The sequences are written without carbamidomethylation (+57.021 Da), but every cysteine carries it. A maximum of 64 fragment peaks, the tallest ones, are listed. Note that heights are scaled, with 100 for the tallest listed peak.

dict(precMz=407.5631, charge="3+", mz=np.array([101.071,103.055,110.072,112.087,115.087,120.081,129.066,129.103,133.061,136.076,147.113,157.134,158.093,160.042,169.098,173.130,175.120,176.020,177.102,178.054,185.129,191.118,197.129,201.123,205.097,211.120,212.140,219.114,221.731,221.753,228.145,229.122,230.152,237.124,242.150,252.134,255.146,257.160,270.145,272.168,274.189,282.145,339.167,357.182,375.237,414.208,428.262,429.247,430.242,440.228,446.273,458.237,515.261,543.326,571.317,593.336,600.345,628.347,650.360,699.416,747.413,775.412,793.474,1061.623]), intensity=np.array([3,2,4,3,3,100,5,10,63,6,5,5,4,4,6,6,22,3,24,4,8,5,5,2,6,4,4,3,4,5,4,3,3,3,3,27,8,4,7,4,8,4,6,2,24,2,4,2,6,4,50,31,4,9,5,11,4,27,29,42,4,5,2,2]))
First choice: ARETIGFATVR [0.99]
PTMs: none | Theoretical neutral mass: 1219.6673 Da | Cleavages seen: 9 of 10 | Measured neutral mass: 1219.667 Da | Order not fixed by the main ion series: A1-R2
Annotation: 112.087 -> R-NH3 immonium | 120.081 -> F immonium | 158.093 -> y1-NH3 | 173.130 -> internal TV-CO | 175.120 -> y1 | 177.102 -> internal GF-CO | 191.118 -> internal FA-CO | 201.123 -> internal TV | 205.097 -> internal GF | 211.120 -> b2-NH3 | 219.114 -> internal FA | 228.145 -> b2 | 257.160 -> y2-NH3 | 274.189 -> y2 | 357.182 -> b3 | 375.237 -> y3 | 428.262 -> y4-H2O | 429.247 -> y4-NH3 | 430.242 -> a4 | 440.228 -> b4-H2O | 446.273 -> y4 | 458.237 -> b4 | 543.326 -> a5 | 571.317 -> b5 | 593.336 -> y5 | 600.345 -> a6 | 628.347 -> b6 | 650.360 -> y6 | 747.413 -> a7 | 775.412 -> b7

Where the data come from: Peptides were generated by digestion with trypsin. Which instrument? Orbitrap Fusion. The software merged each recognised isotope cluster into one peak at charge 1.